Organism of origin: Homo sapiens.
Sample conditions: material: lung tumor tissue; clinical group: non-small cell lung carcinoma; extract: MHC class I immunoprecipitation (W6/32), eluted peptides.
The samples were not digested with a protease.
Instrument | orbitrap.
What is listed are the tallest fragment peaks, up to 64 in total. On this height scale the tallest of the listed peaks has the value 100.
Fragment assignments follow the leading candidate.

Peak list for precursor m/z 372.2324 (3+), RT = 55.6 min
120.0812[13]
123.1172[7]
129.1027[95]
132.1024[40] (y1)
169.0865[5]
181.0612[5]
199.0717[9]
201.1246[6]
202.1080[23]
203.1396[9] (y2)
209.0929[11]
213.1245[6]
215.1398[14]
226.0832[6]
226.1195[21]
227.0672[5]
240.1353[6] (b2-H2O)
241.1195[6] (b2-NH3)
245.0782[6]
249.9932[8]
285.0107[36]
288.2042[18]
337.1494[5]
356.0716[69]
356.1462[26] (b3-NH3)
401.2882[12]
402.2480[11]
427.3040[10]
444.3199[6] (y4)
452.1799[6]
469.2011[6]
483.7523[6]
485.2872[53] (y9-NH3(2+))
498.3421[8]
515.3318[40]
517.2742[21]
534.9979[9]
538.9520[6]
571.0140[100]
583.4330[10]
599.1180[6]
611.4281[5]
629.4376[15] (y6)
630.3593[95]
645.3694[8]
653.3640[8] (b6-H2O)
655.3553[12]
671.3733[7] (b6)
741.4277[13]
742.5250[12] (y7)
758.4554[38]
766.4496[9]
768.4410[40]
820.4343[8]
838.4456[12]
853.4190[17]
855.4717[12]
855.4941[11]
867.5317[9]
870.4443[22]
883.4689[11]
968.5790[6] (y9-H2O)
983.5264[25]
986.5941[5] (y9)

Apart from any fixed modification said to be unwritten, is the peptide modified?
None to report.

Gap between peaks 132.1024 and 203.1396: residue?
It works out to 71.0372, which fits alanine (A) (residue mass 71.0371).

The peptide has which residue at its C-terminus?
The residue is leucine or isoleucine (L/I).

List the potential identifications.
KEDLGKKIAL, probability 99%

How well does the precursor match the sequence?
Calc. m/z 372.2325, error -0.3 ppm.

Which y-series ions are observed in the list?
y1, y2, y4, y6, y7 and y9.

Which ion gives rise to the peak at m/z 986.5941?
The signal at m/z 986.5941 corresponds to y9, namely the last 9 residues (EDLGKKIAL), charge 1+.